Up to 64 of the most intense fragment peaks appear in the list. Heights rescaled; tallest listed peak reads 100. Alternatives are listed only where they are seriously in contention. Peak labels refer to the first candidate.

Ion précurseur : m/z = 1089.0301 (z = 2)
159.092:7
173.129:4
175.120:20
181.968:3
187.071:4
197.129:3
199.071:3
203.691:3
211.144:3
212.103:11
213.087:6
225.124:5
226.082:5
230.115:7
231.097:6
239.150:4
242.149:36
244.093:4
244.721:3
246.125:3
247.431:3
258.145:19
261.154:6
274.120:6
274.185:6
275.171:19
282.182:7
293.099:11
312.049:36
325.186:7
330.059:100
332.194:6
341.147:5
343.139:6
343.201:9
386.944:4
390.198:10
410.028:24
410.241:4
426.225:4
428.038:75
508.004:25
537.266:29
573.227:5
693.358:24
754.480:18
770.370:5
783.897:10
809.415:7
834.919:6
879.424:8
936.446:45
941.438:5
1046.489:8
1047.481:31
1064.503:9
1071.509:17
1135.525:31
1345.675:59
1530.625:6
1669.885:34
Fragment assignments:
159.092,W immonium
225.124,b2-NH3
226.082,internal-GGE-H2O
242.149,b2
244.093,internal-GGE
258.145,y2-NH3
275.171,y2
282.182,internal-PLA
325.186,b3-H2O
343.201,b3
390.198,y3
410.241,internal-PLAQ
537.266,y4
693.358,y6
879.424,y8
936.446,y9
1046.489,y10-H2O
1047.481,y10-NH3
1064.503,y10
1135.525,y11
1345.675,y13
Peptide call: IQTESWSPLAQGGEGVFDQK (0.99)
Mods: none | Chemical formula: C96H145N25O33 | Precursor mass error: +0.9 ppm | Bonds covered: 11 of 19 | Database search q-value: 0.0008 | Observed mass: 2176.046 Da

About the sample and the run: Digestion: trypsin.